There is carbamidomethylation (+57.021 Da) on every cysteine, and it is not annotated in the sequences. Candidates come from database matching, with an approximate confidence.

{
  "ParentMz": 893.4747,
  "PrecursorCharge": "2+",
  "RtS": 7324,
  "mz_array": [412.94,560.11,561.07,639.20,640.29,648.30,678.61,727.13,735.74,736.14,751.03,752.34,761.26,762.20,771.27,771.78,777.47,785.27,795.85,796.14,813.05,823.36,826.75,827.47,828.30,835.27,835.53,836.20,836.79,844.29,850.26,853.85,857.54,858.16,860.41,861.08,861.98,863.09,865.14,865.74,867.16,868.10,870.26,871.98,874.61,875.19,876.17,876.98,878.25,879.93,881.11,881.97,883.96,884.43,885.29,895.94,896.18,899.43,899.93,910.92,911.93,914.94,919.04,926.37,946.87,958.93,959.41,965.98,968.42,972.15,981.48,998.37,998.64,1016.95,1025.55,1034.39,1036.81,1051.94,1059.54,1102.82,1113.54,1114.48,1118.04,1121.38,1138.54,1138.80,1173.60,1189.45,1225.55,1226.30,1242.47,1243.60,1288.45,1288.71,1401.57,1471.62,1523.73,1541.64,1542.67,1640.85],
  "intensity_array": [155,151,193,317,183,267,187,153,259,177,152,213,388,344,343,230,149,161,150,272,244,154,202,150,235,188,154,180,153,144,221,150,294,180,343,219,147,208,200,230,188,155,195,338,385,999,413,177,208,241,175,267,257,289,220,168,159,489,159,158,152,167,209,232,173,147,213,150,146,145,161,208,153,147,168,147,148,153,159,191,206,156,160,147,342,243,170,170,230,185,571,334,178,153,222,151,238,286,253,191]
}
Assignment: MIADLEDVFILLHEK
Estimated confidence: 0.99
Mods: none
Calculated mass: 1784.9383 Da
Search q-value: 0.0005
Fragment ions: 1242.47: y10; 899.43: y7; 771.27: y13(2+); 1243.60: y10 iso1; 639.20: y5; 884.43: parent-H2O(2+); 1541.64: y13; 1542.67: y13 iso1; 1225.55: y10-NH3; 752.34: y6; 998.37: y8; 1113.54: y9; 1114.48: y9 iso1; 412.94: y3 or b4-H2O; 1034.39: b9

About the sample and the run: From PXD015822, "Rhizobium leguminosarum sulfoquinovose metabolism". Taxon: Rhizobium cf. leguminosarum. Sample conditions: material: whole cell lysate; treatment: sulfoquinovose. Digestion: trypsin. The mass spectrometer used was LTQ Orbitrap Elite, with CID as the fragmentation method. Fragment tolerance: 0.5 m/z.